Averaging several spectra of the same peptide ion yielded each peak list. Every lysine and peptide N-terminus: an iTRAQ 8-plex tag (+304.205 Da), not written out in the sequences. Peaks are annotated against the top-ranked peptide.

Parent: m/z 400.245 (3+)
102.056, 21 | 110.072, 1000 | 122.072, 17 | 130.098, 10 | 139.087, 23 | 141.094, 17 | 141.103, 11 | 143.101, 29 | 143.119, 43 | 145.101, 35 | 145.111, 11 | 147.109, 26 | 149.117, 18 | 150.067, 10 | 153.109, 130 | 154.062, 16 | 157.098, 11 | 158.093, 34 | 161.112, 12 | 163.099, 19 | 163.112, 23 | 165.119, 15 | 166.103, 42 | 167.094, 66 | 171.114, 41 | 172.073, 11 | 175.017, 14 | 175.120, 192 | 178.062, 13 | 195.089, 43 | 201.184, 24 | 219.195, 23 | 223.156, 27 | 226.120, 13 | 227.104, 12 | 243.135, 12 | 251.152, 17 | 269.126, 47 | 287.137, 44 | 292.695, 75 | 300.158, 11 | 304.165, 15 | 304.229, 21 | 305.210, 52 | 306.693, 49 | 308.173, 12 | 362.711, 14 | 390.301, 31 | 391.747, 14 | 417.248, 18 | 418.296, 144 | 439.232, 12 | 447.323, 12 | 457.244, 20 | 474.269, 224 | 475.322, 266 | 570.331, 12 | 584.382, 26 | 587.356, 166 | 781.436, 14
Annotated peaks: 175.120 = y1 +R | 304.165 = y2 +E | 417.248 = y3 +L | 474.269 = y4 +G | 587.356 = y5 +L | 362.711 = y6^2 +H | 781.436 = y7 +G | 418.296 = b1 +L | 475.322 = b2 +G | 306.693 = b3^2 +H | 391.747 = b5^2 +LG | 158.093 = y1-NH3 | 287.137 = y2-NH3 | 457.244 = y4-NH3 | 570.331 = y5-NH3 | 390.301 = a1 | 447.323 = a2 | 584.382 = a3 | 143.119 = int LG-CO | 167.094 = int GH-CO | 171.114 = int LG | 195.089 = int GH | 223.156 = int HL-CO | 243.135 = int LE | 251.152 = int HL | 300.158 = int GLE | 308.173 = int GHL | 102.056 = imm. E | 110.072 = imm. H | 305.210 = tag ion
ID: LGHLGLER (confidence 0.99)
Molecular formula: C46[13C]7H91N16[15N]O14; Backbone bonds with an ion: 7 of 7; Protein: Large ribosomal subunit assembly factor BipA (bipA, P0DTT0)

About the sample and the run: Sample source (organism): Escherichia coli. Fragment ions were generated by HCD.